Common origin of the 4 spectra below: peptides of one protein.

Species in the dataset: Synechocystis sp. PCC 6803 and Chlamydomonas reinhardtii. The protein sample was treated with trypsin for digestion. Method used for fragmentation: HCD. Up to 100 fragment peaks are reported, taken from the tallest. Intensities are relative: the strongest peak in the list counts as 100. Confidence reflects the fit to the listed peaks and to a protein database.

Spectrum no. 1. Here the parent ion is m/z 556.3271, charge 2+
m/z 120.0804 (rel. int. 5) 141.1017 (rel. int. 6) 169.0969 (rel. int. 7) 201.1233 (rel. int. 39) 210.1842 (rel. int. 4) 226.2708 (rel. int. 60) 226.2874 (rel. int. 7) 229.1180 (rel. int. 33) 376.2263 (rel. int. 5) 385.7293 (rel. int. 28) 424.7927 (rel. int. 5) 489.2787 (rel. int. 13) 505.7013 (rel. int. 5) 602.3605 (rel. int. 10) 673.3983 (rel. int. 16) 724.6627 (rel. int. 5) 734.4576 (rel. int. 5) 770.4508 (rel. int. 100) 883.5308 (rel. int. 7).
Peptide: DILPALQVSR
Confidence: confident
What each peak is: internal PA-CO (141.1017), internal PA (169.0969), a2+ (201.1233), b2+ (229.1180), y7++ (385.7293), y4+ (489.2787), y5+ (602.3605), y6+ (673.3983), y7+ (770.4508), y8+ (883.5308)

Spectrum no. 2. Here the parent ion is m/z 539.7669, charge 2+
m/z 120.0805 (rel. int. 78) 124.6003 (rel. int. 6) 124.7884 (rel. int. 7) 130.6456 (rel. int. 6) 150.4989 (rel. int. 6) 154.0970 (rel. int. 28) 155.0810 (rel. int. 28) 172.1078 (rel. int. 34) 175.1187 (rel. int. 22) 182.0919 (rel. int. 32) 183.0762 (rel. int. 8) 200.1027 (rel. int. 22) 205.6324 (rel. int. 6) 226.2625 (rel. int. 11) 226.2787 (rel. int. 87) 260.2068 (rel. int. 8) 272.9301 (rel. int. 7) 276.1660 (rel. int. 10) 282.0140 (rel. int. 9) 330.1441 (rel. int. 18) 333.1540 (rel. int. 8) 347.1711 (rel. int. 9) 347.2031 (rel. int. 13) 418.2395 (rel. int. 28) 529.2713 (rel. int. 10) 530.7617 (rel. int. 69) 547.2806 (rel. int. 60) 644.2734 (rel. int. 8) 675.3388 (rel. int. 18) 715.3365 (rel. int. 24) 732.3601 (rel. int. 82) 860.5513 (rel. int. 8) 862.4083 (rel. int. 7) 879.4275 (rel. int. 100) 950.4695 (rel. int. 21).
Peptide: QAFGQEAATR
Confidence: confident
What each peak is: Imm-F (120.0805), a2+ (172.1078), y1+ (175.1187), b2-H2O+ (182.0919), b2-NH3+ (183.0762), b2+ (200.1027), y2+ (276.1660), b3-NH3+ (330.1441), internal FGQ (333.1540), b3+ (347.1711), y3+ (347.2031), y4+ (418.2395), y5-H2O+ (529.2713), precursor-H2O++ (530.7617), y5+ (547.2806), y6+ (675.3388), y7-NH3+ (715.3365), y7+ (732.3601), y8-NH3+ (862.4083), y8+ (879.4275), y9+ (950.4695)

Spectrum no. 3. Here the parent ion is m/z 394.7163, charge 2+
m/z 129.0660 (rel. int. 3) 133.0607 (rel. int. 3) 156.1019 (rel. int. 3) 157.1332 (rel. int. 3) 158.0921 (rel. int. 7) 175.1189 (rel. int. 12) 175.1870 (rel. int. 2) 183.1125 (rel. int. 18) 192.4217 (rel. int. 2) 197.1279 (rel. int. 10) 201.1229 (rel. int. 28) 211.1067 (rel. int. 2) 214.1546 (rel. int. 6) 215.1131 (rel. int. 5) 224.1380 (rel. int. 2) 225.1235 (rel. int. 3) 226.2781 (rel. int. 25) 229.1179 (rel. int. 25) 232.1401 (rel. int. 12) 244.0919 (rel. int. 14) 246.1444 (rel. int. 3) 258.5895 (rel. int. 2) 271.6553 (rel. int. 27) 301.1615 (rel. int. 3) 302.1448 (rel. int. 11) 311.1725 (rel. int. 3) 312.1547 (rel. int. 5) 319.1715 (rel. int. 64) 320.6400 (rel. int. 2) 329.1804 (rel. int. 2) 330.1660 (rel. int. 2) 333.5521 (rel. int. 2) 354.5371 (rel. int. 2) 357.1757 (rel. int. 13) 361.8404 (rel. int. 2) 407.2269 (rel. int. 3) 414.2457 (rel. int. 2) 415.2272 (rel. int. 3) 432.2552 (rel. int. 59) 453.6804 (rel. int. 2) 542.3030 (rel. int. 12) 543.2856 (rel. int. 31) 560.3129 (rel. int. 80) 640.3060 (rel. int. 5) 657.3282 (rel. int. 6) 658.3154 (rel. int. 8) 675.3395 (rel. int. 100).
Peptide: LDQISGR
Confidence: confident
What each peak is: y1-NH3+ (158.0921), y1+ (175.1189), a2+ (201.1229), b2-H2O+ (211.1067), y2-NH3+ (215.1131), b2+ (229.1179), y2+ (232.1401), internal DQ (244.0919), y5-H2O++ (271.6553), y3-H2O+ (301.1615), y3-NH3+ (302.1448), y3+ (319.1715), a3+ (329.1804), b3+ (357.1757), y4-H2O+ (414.2457), y4-NH3+ (415.2272), y4+ (432.2552), y5-H2O+ (542.3030), y5-NH3+ (543.2856), y5+ (560.3129), y6-H2O+ (657.3282), y6-NH3+ (658.3154), y6+ (675.3395)

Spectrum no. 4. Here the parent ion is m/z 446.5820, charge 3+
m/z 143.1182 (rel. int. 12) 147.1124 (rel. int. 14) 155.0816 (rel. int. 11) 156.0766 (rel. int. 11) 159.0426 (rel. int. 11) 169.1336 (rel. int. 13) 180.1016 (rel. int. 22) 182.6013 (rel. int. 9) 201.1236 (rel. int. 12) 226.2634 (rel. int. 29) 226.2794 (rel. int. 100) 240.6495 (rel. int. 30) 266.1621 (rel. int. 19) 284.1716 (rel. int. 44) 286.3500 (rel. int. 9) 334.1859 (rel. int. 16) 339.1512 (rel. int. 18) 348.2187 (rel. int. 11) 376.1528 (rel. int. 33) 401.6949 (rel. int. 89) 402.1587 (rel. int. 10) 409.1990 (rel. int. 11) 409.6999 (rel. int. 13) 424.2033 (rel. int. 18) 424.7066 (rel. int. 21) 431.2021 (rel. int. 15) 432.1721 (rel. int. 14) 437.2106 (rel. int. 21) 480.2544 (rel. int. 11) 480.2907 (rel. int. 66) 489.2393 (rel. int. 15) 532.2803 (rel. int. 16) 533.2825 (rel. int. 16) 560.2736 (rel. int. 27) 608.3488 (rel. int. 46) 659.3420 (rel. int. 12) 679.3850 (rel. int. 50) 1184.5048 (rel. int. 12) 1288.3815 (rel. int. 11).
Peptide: LM[+15.9949]DLAVAGAPVHK
Confidence: probable
What each peak is: y1+ (147.1124), y4++ (240.6495), y2-H2O+ (266.1621), y2+ (284.1716), internal PVH (334.1859), b3+ (376.1528), y4+ (480.2907), b4+ (489.2393), a5+ (532.2803), b5+ (560.2736), y6+ (608.3488), b6+ (659.3420), y7+ (679.3850)

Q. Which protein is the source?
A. Rubisco LSMT substrate-binding domain-containing protein (CHLRE_09g388500v5, A0A2K3DDP1, Chlamydomonas reinhardtii).

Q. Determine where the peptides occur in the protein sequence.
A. LDQISGR (74-80), QAFGQEAATR (516-525), DILPALQVSR (556-565), LMDLAVAGAPVHK (690-702).

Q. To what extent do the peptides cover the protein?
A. 40 of its 834 residues (5%).